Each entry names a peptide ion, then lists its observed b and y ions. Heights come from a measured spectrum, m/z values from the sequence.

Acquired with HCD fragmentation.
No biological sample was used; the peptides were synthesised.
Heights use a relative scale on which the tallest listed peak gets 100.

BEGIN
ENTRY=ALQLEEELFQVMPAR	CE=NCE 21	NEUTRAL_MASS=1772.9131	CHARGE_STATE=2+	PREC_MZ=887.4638
175.119  5 [y1]
313.187  19 [b3]
343.209  100 [y3]
426.271  11 [b4]
474.249  63 [y4]
555.314  14 [b5]
573.318  18 [y5]
684.356  4 [b6]
701.376  28 [y6]
795.403  14 [y13++]
813.399  11 [b7]
848.445  33 [y7]
926.483  28 [b8]
961.529  10 [y8]
1073.551  23 [b9]
1090.571  12 [y9]
1201.610  14 [b10]
1219.614  18 [y10]
1300.678  45 [b11]
1348.657  12 [y11]
1431.719  18 [b12]
1461.741  5 [y12]
1528.772  3 [b13]
END

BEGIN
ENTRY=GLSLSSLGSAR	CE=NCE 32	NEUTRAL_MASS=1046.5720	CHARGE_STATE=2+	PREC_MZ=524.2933
171.113  19 [b2]
175.119  4 [y1]
246.156  2 [y2]
258.145  23 [b3]
333.188  4 [y3]
371.229  1 [b4]
390.210  31 [y4]
458.261  1 [b5]
503.294  15 [y5]
590.326  36 [y6]
677.358  100 [y7]
790.442  21 [y8]
877.474  41 [y9]
END

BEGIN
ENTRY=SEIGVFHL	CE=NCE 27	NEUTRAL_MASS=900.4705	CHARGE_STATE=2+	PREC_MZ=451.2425
132.102  2 [y1]
217.082  100 [b2]
269.161  46 [y2]
330.166  4 [b3]
343.205  7 [y6++]
387.187  2 [b4]
416.229  26 [y3]
515.298  9 [y4]
572.319  95 [y5]
685.403  80 [y6]
814.446  1 [y7]
END

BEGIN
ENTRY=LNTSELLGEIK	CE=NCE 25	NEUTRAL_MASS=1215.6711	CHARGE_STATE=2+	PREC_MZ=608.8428
147.113  9 [y1]
228.134  77 [b2]
260.197  18 [y2]
329.182  21 [b3]
389.239  4 [y3]
416.214  2 [b4]
446.261  37 [y4]
495.279  9 [y9++]
545.257  4 [b5]
552.301  6 [y10++]
559.345  25 [y5]
658.341  5 [b6]
672.429  26 [y6]
771.425  3 [b7]
801.472  28 [y7]
888.504  49 [y8]
957.489  2 [b9]
989.551  100 [y9]
1070.573  1 [b10]
1103.594  19 [y10]
END

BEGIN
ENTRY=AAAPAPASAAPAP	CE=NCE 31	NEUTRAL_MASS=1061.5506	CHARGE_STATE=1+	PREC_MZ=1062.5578
187.108  100 [y2]
214.119  26 [b3]
311.171  45 [b4]
355.198  81 [y4]
382.208  48 [b5]
479.261  16 [b6]
550.298  20 [b7]
637.330  28 [b8]
681.357  7 [y8]
708.367  56 [b9]
849.446  23 [y10]
876.457  26 [b11]
END

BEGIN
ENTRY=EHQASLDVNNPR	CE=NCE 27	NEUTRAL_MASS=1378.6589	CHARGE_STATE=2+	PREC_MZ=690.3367
267.109  100 [b2]
272.172  18 [y2]
386.215  7 [y3]
395.167  52 [b3]
466.204  18 [b4]
500.258  16 [y4]
553.237  7 [b5]
557.286  7 [y10++]
599.326  30 [y5]
625.815  32 [y11++]
666.321  5 [b6]
714.353  41 [y6]
781.348  7 [b7]
827.437  29 [y7]
880.416  4 [b8]
914.469  66 [y8]
985.506  88 [y9]
994.459  2 [b9]
1108.502  5 [b10]
1113.565  89 [y10]
END

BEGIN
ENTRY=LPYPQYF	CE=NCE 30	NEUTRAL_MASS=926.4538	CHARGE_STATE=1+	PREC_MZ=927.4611
166.086  9 [y1]
211.144  23 [b2]
329.150  9 [y2]
374.207  11 [b3]
457.208  8 [y3]
471.260  7 [b4]
554.261  100 [y4]
599.319  11 [b5]
717.324  17 [y5]
762.382  5 [b6]
814.377  7 [y6]
END

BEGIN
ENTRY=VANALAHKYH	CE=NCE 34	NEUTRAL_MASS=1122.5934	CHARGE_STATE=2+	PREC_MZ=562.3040
156.077  100 [y1]
171.113  45 [b2]
285.156  56 [b3]
319.140  39 [y2]
328.169  4 [y5++]
356.193  35 [b4]
384.711  14 [y6++]
420.230  17 [y7++]
447.235  35 [y3]
469.277  5 [b5]
477.251  47 [y8++]
512.770  54 [y9++]
540.314  3 [b6]
584.294  45 [y4]
655.331  67 [y5]
677.373  8 [b7]
768.415  38 [y6]
805.468  12 [b8]
839.452  20 [y7]
953.495  26 [y8]
968.531  11 [b9]
1024.532  9 [y9]
END

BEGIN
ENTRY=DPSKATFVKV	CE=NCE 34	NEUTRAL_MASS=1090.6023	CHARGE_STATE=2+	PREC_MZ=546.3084
213.087  7 [b2]
246.181  32 [y2]
300.119  5 [b3]
345.250  4 [y3]
396.753  3 [y7++]
428.214  3 [b4]
440.269  6 [y8++]
487.769  6 [b9++]
488.795  100 [y9++]
492.318  3 [y4]
499.251  6 [b5]
593.366  7 [y5]
600.299  5 [b6]
664.403  13 [y6]
747.367  13 [b7]
792.498  7 [y7]
846.436  38 [b8]
879.530  12 [y8]
END

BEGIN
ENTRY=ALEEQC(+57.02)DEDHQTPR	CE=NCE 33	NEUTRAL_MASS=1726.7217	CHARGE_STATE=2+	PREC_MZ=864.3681
175.119  18 [y1]
185.128  78 [b2]
272.172  91 [y2]
314.171  39 [b3]
373.219  63 [y3]
443.214  22 [b4]
501.278  50 [y4]
571.272  10 [b5]
579.236  12 [y9++]
638.337  100 [y5]
643.265  19 [y10++]
707.786  37 [y11++]
731.303  3 [b6]
753.364  42 [y6]
772.308  49 [y12++]
828.850  22 [y13++]
882.406  44 [y7]
997.433  59 [y8]
1090.399  7 [b9]
1157.464  90 [y9]
1227.458  7 [b10]
1285.523  42 [y10]
1355.517  13 [b11]
1414.565  19 [y11]
1456.564  7 [b12]
1543.608  9 [y12]
END

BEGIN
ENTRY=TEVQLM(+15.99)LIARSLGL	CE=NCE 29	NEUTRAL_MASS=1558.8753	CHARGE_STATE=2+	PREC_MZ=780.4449
132.102  11 [y1]
189.123  10 [y2]
231.098  100 [b2]
330.166  38 [b3]
389.239  7 [y4]
458.225  30 [b4]
545.341  45 [y5]
571.309  18 [b5]
586.329  35 [b10++]
616.378  79 [y6]
629.845  27 [b11++]
714.898  10 [b13++]
718.344  10 [b6]
729.462  50 [y7]
831.428  19 [b7]
842.546  51 [y8]
944.512  15 [b8]
989.581  72 [y9]
1015.549  10 [b9]
1102.665  54 [y10]
1171.650  9 [b10]
1230.724  37 [y11]
1258.682  14 [b11]
1329.792  15 [y12]
END

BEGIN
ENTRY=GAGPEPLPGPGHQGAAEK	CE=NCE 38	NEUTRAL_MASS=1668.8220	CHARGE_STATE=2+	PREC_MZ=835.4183
129.066  2 [b2]
147.113  5 [y1]
186.087  3 [b3]
276.155  4 [y2]
283.140  7 [b4]
347.193  5 [y3]
412.183  10 [b5]
418.230  7 [y4]
447.725  6 [y9++]
475.251  9 [y5]
476.236  8 [y10++]
509.235  3 [b6]
524.762  33 [y11++]
603.310  10 [y6]
622.320  9 [b7]
629.831  3 [y13++]
740.369  9 [y7]
797.390  4 [y8]
894.443  23 [y9]
951.464  17 [y10]
1048.517  100 [y11]
1067.527  2 [b12]
1161.601  4 [y12]
1258.654  17 [y13]
END

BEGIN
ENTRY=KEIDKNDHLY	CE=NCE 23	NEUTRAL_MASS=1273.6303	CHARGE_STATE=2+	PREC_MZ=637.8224
182.081  2 [y1]
258.145  2 [b2]
295.165  7 [y2]
371.229  3 [b3]
432.224  10 [y3]
486.256  9 [b4]
490.743  14 [b8++]
547.285  100 [b9++]
573.775  16 [y9++]
614.351  3 [b5]
661.294  4 [y5]
789.389  8 [y6]
843.421  11 [b7]
904.416  5 [y7]
980.480  11 [b8]
1017.500  13 [y8]
1146.543  10 [y9]
END

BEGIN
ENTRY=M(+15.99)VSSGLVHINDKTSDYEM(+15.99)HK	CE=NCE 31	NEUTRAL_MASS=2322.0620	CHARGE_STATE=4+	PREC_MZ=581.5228
147.113  44 [y1]
247.111  37 [b2]
284.172  22 [y2]
334.143  7 [b3]
362.160  7 [y5++]
431.207  15 [y3]
463.190  11 [y7++]
513.714  19 [y8++]
545.247  59 [y13+++]
560.250  11 [y4]
578.270  26 [y14+++]
591.281  7 [b6]
634.972  44 [y16+++]
649.332  7 [b12++]
663.983  30 [y17+++]
690.349  22 [b7]
692.296  44 [y11++]
692.993  100 [y18+++]
723.313  48 [y5]
726.016  7 [y19+++]
748.838  44 [y12++]
817.367  67 [y13++]
838.340  22 [y6]
866.902  26 [y14++]
923.444  19 [y15++]
925.372  48 [y7]
951.954  19 [y16++]
995.470  7 [y17++]
1026.420  33 [y8]
END